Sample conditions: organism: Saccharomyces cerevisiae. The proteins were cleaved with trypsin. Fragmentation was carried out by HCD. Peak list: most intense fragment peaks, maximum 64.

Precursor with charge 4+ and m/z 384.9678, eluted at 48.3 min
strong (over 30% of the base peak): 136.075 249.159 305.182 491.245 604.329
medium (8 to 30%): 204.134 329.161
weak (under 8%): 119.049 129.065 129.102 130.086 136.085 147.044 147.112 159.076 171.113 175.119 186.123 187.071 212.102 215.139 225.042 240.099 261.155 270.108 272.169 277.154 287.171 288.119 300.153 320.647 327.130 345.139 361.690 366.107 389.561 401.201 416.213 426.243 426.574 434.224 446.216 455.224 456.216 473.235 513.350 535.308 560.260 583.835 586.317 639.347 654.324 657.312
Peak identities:
m/z 175.119: y1
m/z 215.139: a2
m/z 389.561: y10+++
m/z 513.350: y4
m/z 535.308: y9++
m/z 583.835: y10++
m/z 639.347: y11-NH3++
Top candidate: IEQPSRPTDKPLR
Assignment confidence: tentative